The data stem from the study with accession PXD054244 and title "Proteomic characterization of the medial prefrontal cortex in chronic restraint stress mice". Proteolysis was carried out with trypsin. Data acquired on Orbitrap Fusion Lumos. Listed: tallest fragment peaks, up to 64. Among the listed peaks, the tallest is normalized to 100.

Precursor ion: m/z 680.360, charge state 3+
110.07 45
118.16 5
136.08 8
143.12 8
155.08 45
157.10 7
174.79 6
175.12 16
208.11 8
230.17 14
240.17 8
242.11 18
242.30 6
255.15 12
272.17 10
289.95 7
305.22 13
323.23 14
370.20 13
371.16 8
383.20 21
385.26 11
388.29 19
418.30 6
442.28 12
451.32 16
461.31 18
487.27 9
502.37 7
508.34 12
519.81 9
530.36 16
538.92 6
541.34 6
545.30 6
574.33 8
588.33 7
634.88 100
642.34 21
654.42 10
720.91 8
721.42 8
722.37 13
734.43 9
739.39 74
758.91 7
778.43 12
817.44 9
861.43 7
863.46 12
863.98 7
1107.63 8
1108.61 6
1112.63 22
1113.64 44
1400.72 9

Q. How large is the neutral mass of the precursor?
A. 2038.058 Da, the result of (m/z minus 1.00728) times 3.

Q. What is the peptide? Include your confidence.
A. (ac)-SSPGIDGDPK(tmtpro)PPC(cam)LPR 99%

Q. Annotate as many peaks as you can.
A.
* 175.12 = y1
* 242.11 = int(SPG)
* 255.15 = y2-17
* 272.17 = y2
* 305.22 = whole tag
* 370.20 = y6^2
* 371.16 = b4
* 383.20 = int(PGID)
* 385.26 = y3
* 545.30 = y4
* 634.88 = y8^2
* 642.34 = y5
* 720.91 = y10^2
* 722.37 = y6-17
* 739.39 = y6
* 778.43 = y11^2
* 863.46 = y13^2

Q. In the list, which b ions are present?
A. b4.

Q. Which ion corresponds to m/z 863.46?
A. m/z 863.46 is assigned as y13^2, that is, the last 13 residues (GIDGDPKPPCLPR), charge 2+.

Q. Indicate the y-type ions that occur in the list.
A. y1, y2, y3, y4, y5, y6, y8, y10, y11 and y13.

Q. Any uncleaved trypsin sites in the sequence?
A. No.